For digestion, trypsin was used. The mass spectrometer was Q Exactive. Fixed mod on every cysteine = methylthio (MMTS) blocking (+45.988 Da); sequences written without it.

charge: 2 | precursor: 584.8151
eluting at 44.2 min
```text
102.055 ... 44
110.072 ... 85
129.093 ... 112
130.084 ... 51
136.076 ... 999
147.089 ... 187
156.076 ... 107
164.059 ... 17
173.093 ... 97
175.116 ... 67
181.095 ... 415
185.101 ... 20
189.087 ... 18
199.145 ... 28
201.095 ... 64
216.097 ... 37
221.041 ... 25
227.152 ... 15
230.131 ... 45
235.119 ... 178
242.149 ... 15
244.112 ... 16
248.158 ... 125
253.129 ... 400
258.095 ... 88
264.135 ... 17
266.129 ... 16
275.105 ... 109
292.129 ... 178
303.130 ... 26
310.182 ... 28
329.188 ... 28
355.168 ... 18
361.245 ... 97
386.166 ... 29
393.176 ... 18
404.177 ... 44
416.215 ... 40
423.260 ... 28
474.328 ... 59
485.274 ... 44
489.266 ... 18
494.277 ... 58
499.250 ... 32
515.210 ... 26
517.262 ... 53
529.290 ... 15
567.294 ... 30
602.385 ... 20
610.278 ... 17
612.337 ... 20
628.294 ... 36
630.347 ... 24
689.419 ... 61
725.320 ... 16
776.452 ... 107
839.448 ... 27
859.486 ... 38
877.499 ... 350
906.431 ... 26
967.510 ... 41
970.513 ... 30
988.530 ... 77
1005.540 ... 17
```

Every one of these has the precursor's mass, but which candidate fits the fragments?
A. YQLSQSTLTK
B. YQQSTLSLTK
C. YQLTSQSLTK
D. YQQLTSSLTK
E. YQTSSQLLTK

The answer is E.

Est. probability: 99%
Peaks accounted for: 248.158 -> y2+ | 361.245 -> y3+ | 474.328 -> y4+ | 602.385 -> y5+ | 689.419 -> y6+ | 776.452 -> y7+ | 877.499 -> y8+ | 292.129 -> b2+ | 393.176 -> b3+ | 130.084 -> y1-NH3+ | 859.486 -> y8-H2O+ | 988.530 -> y9-NH3+ | 494.277 -> y9-H2O++ | 275.105 -> b2-NH3+ | 264.135 -> a2+ | 189.087 -> internal TS | 216.097 -> internal SQ | 242.149 -> internal QL | 303.130 -> internal SSQ | 404.177 -> internal QTSS | 416.215 -> internal SSQL | 136.076 -> Imm-Y